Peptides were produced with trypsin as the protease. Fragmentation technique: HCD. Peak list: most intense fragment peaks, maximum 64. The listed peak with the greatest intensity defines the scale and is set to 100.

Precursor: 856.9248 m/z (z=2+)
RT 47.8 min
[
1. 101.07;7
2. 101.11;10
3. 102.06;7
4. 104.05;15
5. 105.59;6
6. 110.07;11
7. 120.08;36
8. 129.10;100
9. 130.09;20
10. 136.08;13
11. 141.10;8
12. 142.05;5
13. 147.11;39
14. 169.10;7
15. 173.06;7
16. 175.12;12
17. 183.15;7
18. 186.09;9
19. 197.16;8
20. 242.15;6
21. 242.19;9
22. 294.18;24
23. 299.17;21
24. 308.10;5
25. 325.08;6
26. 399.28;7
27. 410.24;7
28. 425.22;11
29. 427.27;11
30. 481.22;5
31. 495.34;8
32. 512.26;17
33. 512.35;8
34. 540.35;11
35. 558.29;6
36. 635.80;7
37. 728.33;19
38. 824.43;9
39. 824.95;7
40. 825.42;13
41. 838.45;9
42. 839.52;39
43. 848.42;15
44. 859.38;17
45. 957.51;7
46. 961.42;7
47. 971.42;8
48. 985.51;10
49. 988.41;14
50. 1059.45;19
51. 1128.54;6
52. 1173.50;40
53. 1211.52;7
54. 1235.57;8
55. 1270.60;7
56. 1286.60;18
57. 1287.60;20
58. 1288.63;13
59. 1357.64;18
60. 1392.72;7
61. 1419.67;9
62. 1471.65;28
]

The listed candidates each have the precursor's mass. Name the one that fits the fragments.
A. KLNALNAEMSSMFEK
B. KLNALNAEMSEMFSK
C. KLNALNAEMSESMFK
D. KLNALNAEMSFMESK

Answer C: KLNALNAEMSESMFK.

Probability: 0.99
Annotated peaks:
101.11  a1
102.06  immonium E
104.05  immonium M
120.08  immonium F
129.10  y1-18
130.09  y1-17
147.11  y1
186.09  internal NA
242.19  b2
294.18  y2
299.17  internal LNA
410.24  b4-17
425.22  y3
427.27  b4
512.26  y4
540.35  b5
635.80  b12-18^2
728.33  y6
848.42  precursor-17^2
859.38  y7
985.51  b9
988.41  y8
1059.45  y9
1173.50  y10
1270.60  b12-18
1286.60  y11
1287.60  y11+i
1288.63  b12
1357.64  y12
1419.67  b13
1471.65  y13